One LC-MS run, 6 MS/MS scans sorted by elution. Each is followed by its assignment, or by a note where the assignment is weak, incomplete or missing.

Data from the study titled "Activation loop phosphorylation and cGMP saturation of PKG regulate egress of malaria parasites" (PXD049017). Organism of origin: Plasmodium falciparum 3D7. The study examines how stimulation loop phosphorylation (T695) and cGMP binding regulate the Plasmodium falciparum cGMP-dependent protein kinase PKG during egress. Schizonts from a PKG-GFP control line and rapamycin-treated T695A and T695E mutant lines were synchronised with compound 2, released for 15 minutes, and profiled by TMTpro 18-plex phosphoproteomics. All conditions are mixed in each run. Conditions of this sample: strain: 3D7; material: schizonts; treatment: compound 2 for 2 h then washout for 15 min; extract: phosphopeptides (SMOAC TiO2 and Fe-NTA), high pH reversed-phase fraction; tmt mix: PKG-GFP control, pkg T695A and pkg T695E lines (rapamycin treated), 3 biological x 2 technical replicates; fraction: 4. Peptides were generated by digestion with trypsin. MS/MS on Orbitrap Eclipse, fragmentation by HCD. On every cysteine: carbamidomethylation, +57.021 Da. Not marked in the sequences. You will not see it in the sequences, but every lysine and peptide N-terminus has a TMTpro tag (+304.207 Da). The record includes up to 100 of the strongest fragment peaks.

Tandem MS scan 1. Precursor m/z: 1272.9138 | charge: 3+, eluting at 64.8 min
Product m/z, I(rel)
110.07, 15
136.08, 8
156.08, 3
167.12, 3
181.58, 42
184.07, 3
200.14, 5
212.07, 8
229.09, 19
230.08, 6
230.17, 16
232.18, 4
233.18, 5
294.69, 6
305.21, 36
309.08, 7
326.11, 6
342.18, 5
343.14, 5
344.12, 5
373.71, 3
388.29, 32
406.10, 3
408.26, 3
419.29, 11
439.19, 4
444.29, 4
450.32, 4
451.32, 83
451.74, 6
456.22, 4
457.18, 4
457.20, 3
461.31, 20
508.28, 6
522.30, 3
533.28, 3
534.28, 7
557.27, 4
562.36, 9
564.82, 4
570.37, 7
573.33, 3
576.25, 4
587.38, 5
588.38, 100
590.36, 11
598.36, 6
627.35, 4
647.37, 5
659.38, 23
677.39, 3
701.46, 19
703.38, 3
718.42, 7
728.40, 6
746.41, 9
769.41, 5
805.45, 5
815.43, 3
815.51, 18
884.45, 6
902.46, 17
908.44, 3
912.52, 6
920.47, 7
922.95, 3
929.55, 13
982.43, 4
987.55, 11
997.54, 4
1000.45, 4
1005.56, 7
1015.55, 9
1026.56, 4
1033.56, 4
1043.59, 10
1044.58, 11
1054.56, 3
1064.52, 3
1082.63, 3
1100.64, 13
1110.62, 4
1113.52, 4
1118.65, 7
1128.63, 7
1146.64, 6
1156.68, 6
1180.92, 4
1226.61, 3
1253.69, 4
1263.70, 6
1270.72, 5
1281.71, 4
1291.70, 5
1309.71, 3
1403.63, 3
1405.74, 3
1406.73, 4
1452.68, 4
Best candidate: RESS[+79.9663]SSLLY[+79.9663]NNNNNNNM[+15.9949]NNINNNIHK
Probability correct: 70%
Alternative assignments: RES[+79.9663]SSSLLY[+79.9663]NNNNNNNM[+15.9949]NNINNNIHK (prob. 10%); RESSS[+79.9663]SLLY[+79.9663]NNNNNNNM[+15.9949]NNINNNIHK (prob. 5%)
The doubt is over which residue is modified.
Identified fragments, assuming the first:
mz,ion
110.07,H immonium
136.08,Y immonium
229.09,internal NN
294.69,y2^2+
305.21,cleaved tag
342.18,internal NNI
343.14,internal NNN
373.71,b4-H3PO4^2+
408.26,y4^2+
451.32,y1
456.22,internal NNIN
457.18,internal NNNN
461.31,b1
522.30,y6^2+
557.27,b7-H2O^2+
562.36,a2
570.37,y2-H2O
573.33,b2-NH3
588.38,y2
590.36,b2
627.35,y8-NH3^2+
659.38,b3-H2O
677.39,b3
701.46,y3
746.41,b4-H3PO4
815.51,y4
912.52,y5-NH3
920.47,b6-H3PO4
929.55,y5
1000.45,b6-H2O
1026.56,y6-NH3
1033.56,b7-H3PO4
1043.59,y6
1113.52,b7-H2O
1146.64,b8-H3PO4
1156.68,y7
1226.61,b8-H2O
1253.69,y8-NH3
1270.72,y8

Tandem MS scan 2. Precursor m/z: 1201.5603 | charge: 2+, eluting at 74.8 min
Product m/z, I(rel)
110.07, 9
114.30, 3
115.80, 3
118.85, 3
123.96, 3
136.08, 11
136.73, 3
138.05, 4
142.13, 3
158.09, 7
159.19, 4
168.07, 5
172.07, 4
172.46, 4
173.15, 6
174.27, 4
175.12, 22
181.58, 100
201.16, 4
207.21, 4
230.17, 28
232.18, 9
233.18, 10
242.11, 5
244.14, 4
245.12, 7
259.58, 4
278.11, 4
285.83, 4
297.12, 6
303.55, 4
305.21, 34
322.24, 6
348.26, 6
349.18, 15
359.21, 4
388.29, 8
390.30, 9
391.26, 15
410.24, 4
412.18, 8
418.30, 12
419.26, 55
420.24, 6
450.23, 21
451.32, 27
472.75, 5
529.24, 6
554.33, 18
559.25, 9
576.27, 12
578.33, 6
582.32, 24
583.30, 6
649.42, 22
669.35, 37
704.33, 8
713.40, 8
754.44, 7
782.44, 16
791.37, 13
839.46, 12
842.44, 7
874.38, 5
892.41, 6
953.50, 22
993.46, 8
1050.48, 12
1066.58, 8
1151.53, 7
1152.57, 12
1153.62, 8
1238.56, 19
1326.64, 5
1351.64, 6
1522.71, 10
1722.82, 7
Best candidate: NYSLGNLSTGTTSQGS[+79.9663]TSSR
Probability correct: 95%
Identified fragments:
mz,ion
136.08,Y immonium
158.09,y1-NH3
172.07,internal GN
175.12,y1
244.14,y2-H2O
245.12,y2-NH3
305.21,cleaved tag
349.18,y3
391.26,a1
419.26,b1
450.23,y4
554.33,a2
576.27,y6-H3PO4
582.32,b2
669.35,b3
704.33,y7-H3PO4
754.44,a4
782.44,b4
791.37,y8-H3PO4
839.46,b5
892.41,y9-H3PO4
953.50,b6
993.46,y10-H3PO4
1050.48,y11-H3PO4
1066.58,b7
1151.53,y12-H3PO4
1152.57,prec-H3PO4^2+
1153.62,b8
1238.56,y13-H3PO4
1351.64,y14-H3PO4
1522.71,y16-H3PO4
1722.82,y18-H3PO4

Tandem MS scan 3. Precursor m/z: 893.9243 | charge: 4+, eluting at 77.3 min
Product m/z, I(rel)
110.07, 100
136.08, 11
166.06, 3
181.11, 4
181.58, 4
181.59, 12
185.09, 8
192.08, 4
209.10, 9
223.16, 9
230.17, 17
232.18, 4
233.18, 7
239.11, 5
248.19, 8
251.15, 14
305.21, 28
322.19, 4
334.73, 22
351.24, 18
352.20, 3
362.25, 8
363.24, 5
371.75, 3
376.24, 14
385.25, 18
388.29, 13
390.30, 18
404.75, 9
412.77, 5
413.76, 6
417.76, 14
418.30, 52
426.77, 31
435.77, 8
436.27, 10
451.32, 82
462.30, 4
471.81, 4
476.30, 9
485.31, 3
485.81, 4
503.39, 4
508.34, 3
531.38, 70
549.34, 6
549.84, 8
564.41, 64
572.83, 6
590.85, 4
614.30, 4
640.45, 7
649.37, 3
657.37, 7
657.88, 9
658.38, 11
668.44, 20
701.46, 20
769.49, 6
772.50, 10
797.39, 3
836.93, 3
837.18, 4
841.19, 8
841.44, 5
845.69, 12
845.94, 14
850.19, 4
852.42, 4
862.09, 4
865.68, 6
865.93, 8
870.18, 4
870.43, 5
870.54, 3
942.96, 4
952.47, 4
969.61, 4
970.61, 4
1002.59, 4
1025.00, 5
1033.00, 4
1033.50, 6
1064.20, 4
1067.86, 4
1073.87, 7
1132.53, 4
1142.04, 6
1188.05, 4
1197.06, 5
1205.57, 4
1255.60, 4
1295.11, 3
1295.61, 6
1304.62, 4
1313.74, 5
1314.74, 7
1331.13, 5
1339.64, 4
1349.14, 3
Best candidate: ILHTTVQTDYSS[+79.9663]NRS[+79.9663]NCETEAHLK
Probability correct: 25%
Alternative assignments: ILHTTVQTDY[+79.9663]SSNRS[+79.9663]NCETEAHLK (prob. 20%); ILHTTVQTDYS[+79.9663]SNRS[+79.9663]NCETEAHLK (prob. 15%); ILHTTVQTDYS[+79.9663]S[+79.9663]NRSNCETEAHLK (prob. 15%)
The doubt is over which residue is modified.
Identified fragments, assuming the first:
mz,ion
110.07,H immonium
136.08,Y immonium
181.11,internal AH-CO
209.10,internal AH
223.16,internal LH-CO
239.11,internal HT
251.15,internal LH
305.21,cleaved tag
322.19,internal AHL
334.73,b3^2+
351.24,y3^2+
352.20,internal LHT
376.24,b4-H2O^2+
385.25,b4^2+
390.30,a1
418.30,b1
426.77,b5-H2O^2+
435.77,b5^2+
451.32,y1
476.30,b6-H2O^2+
485.31,b6^2+
485.81,b6^2+ M+1
503.39,a2
531.38,b2
549.34,b7^2+
549.84,b7^2+ M+1
564.41,y2
590.85,b8-H2O^2+
640.45,a3
657.37,b9^2+
657.88,b9^2+ M+1
658.38,b9^2+ M+2
668.44,b3
701.46,y3
769.49,b4
772.50,y4
865.93,b12^2+
870.54,b5
969.61,b6
970.61,b6 M+1
1002.59,y6
1313.74,b9
1314.74,b9 M+1

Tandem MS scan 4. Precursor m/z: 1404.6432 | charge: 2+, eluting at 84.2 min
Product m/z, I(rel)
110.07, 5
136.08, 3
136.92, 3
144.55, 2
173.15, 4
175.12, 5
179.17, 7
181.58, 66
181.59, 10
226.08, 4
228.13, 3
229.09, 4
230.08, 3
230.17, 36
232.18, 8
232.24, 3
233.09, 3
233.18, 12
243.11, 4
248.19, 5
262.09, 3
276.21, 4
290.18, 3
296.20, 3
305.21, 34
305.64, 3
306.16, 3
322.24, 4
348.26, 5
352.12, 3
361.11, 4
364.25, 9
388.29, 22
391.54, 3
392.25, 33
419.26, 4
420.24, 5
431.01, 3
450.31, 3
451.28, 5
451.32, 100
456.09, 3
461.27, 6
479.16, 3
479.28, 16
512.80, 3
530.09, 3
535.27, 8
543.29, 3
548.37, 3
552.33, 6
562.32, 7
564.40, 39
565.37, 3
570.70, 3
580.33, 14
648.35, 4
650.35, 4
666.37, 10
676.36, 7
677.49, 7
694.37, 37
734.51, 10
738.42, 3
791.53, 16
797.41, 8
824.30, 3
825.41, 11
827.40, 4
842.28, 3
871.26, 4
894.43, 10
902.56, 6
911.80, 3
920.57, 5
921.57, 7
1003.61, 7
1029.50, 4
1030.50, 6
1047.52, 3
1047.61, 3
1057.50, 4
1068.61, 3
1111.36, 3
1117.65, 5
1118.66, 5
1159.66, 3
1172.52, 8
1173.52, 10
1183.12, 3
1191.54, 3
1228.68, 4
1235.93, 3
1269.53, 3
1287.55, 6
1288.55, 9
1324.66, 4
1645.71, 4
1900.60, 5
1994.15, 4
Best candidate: SSTNMS[+79.9663]YDDNQNM[+15.9949]EGGLLK
Probability correct: 99%
Identified fragments:
mz,ion
136.08,Y immonium
228.13,internal GGL
230.08,internal DN
243.11,internal NQ
262.09,internal NM[+15.9949]
305.21,cleaved tag
364.25,a1
392.25,b1
451.28,a2
451.32,y1
461.27,b2-H2O
479.28,b2
552.33,a3
562.32,b3-H2O
564.40,y2
580.33,b3
666.37,a4
676.36,b4-H2O
677.49,y3
694.37,b4
734.51,y4
791.53,y5
797.41,a5
825.41,b5
827.40,y12^2+
894.43,b6-H3PO4
902.56,y6-H2O
920.57,y6
1003.61,y7-CH4SO
1057.50,b7-H3PO4
1117.65,y8-CH4SO
1118.66,y8-CH4SO M+1
1172.52,b8-H3PO4
1173.52,b8-H3PO4 M+1
1287.55,b9-H3PO4

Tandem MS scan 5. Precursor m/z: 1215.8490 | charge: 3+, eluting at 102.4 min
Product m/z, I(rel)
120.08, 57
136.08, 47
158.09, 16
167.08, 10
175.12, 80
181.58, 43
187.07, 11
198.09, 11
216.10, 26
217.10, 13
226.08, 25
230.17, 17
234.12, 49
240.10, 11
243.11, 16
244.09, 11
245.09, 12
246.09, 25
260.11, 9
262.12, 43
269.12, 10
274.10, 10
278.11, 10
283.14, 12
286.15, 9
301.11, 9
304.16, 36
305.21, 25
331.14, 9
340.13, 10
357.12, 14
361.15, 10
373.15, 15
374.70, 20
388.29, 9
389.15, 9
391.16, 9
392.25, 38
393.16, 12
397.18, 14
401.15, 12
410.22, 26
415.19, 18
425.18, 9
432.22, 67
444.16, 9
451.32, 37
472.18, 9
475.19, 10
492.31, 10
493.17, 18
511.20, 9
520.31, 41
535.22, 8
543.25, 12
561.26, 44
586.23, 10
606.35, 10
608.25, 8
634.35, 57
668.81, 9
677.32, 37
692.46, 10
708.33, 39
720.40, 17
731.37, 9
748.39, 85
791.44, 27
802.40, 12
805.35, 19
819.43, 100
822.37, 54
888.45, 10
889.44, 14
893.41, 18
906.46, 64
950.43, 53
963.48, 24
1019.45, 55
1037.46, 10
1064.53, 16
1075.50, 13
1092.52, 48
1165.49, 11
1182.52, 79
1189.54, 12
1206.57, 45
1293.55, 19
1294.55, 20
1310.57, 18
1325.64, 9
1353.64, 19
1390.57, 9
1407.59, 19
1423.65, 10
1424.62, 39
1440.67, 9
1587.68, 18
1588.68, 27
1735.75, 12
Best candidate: SQNNASGENFSQMNFYNQYS[+79.9663]GANFEQER
Probability correct: 99%
Identified fragments:
mz,ion
120.08,F immonium
136.08,Y immonium
158.09,y1-NH3
175.12,y1
187.07,internal GE
198.09,internal SQ-H2O
216.10,internal SQ
226.08,internal EN-H2O
234.12,internal NF-CO
243.11,internal QN
244.09,internal EN
246.09,internal MN
260.11,internal QM
262.12,internal NF
274.10,internal SGE
278.11,internal YN
286.15,y2-H2O
301.11,internal GEN
304.16,y2
305.21,cleaved tag
373.15,internal ENF-H2O
391.16,internal ENF
392.25,b1
393.16,internal MNF
415.19,y3-NH3
425.18,internal NFY
432.22,y3
492.31,a2
520.31,b2
543.25,y4-H2O
561.26,y4
606.35,a3
634.35,b3
708.33,y5
720.40,a4
731.37,b4-NH3
748.39,b4
791.44,a5
802.40,b5-NH3
805.35,y6-NH3
819.43,b5
822.37,y6
888.45,b6-H2O
889.44,b6-NH3
893.41,y7
906.46,b6
950.43,y8
963.48,b7
1019.45,y9-H3PO4
1064.53,a8
1075.50,b8-NH3
1092.52,b8
1182.52,y10-H3PO4
1189.54,b9-NH3
1206.57,b9
1310.57,y11-H3PO4
1325.64,a10
1353.64,b10
1423.65,b11-NH3
1424.62,y12-H3PO4
1440.67,b11
1587.68,y13-H3PO4
1588.68,y13-H3PO4 M+1

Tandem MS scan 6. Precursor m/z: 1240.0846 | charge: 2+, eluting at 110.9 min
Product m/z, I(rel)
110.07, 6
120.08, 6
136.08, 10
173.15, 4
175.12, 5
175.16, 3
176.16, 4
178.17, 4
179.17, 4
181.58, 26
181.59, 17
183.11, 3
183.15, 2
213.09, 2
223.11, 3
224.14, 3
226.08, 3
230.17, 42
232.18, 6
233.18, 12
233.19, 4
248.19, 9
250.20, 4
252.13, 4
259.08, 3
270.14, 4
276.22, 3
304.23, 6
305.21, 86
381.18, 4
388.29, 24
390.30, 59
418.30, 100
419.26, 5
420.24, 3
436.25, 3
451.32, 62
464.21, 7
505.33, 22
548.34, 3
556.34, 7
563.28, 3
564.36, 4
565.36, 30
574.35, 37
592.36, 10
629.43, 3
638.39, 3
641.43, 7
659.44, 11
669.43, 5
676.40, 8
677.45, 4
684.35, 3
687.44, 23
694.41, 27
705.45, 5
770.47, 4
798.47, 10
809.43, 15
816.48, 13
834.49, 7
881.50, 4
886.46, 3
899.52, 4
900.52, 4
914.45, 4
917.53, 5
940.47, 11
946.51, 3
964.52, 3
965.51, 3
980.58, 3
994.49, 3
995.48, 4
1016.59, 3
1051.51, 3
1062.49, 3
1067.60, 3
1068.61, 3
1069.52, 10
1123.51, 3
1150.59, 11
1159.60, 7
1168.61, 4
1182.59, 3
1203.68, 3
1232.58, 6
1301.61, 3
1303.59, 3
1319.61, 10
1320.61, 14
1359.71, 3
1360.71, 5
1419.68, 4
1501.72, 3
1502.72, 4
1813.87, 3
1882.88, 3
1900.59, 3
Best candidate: ISS[+79.9663]IEM[+15.9949]VSYEMDENK
Probability correct: 60%
Alternative assignments: ISSIEM[+15.9949]VS[+79.9663]YEMDENK (prob. 35%)
The doubt is over which residue is modified.
Identified fragments, assuming the first:
mz,ion
136.08,Y immonium
305.21,cleaved tag
390.30,a1
418.30,b1
451.32,y1
505.33,b2
548.34,y2-NH3
565.36,y2
574.35,b3-H3PO4
676.40,y3-H2O
687.44,b4-H3PO4
694.41,y3
809.43,y4
816.48,b5-H3PO4
886.46,a5
914.45,b5
940.47,y5
1051.51,y6-H2O
1069.52,y6
1232.58,y7
1301.61,y8-H2O
1319.61,y8
1320.61,y8 M+1
1501.72,y10-CH4SO
1502.72,y10-CH4SO M+1